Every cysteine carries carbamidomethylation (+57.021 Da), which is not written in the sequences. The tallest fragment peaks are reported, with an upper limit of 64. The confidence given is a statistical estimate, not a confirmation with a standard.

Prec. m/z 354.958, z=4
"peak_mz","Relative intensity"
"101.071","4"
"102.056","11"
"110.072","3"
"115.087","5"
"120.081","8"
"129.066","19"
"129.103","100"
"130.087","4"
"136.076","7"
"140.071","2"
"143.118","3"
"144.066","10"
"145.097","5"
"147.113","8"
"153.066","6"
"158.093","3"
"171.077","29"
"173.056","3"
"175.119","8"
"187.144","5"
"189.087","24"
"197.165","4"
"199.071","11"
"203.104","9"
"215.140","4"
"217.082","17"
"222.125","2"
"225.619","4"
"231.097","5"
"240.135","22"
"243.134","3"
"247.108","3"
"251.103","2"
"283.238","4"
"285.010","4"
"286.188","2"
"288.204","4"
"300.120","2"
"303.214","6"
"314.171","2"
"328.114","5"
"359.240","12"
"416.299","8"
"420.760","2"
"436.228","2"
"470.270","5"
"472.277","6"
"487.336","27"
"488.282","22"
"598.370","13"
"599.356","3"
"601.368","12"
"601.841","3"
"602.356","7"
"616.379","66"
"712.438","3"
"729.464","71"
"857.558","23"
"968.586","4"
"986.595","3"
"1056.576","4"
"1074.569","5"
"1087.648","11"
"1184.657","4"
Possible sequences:
1. ITDTEKIEALRK 0.99
PTMs: none; Calculated mass: 1415.7984 Da; Share of listed intensity explained: 56%; Cleavages seen: 10 of 11; Stretches of unproven order: I1-T2
Ions assigned: {"imm(E)": 102.056, "y1-H2O": 129.103, "y1-NH3": 130.087, "y1": 147.113, "a2": 187.144, "b2": 215.140, "y2-NH3": 286.188, "y2": 303.214, "int. IEA": 314.171, "y3": 416.299, "int. EALR": 470.270, "int. TEKI": 472.277, "y4": 487.336, "y5-H2O": 598.370, "y5-NH3": 599.356, "y10^2+": 601.841, "y5": 616.379, "y6-NH3": 712.438, "y6": 729.464, "y7": 857.558, "y8-H2O": 968.586, "y8": 986.595, "y9": 1087.648, "y10-H2O": 1184.657}

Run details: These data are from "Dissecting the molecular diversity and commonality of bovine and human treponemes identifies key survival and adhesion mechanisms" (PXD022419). Sample details: material: cell pellet. The protein sample was treated with trypsin for digestion. Measurements were performed with Q Exactive as the instrument.